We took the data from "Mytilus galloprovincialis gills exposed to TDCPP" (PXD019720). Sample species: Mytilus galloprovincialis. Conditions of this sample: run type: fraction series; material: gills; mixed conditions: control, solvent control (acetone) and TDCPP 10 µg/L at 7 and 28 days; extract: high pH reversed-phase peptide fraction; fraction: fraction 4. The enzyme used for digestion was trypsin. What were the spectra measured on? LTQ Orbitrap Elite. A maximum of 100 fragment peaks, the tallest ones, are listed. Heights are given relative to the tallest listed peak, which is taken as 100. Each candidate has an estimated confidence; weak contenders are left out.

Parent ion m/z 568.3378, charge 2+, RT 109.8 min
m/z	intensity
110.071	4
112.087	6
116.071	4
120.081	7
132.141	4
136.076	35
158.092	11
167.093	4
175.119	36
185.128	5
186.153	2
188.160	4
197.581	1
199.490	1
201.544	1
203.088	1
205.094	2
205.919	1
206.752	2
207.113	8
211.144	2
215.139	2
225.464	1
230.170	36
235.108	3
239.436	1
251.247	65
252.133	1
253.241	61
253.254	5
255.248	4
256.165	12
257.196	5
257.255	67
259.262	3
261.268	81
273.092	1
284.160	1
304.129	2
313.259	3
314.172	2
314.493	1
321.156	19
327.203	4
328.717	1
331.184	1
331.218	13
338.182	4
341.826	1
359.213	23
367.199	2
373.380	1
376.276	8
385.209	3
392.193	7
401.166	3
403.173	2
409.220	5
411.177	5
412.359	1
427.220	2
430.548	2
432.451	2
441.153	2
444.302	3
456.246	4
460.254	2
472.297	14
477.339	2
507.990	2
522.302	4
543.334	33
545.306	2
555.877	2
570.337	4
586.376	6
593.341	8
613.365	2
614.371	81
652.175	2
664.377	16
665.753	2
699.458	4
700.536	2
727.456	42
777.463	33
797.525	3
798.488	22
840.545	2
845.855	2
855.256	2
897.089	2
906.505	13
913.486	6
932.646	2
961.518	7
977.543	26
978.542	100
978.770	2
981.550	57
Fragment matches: 175.119 y(1) +R, 338.182 y(2) +Y, 409.220 y(3) +A, 522.302 y(4) +L, 593.341 y(5) +A, 664.377 y(6) +A, 777.463 y(7) +L, 359.213 b(1) +(tmt)-E, 472.297 b(2) +L, 543.334 b(3) +A, 614.371 b(4) +A, 727.456 b(5) +L, 798.488 b(6) +A, 158.092 y(1)-NH3, 321.156 y(2)-NH3, 392.193 y(3)-NH3, 331.218 a(1), 444.302 a(2), 586.376 a(4), 699.458 a(5), 256.165 LAA internal, 327.203 AALA internal, 112.087 immonium R-NH3, 136.076 immonium Y, 230.170 intact tag
Suggested sequence: (tmt)-ELAALAYR [very strong]
PTMs: a TMT 6/10/11-plex tag on the N-terminus; Share of listed intensity explained: 42%; Backbone bonds with an ion: 7 of 7; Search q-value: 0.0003; Neutral mass: 1134.661 Da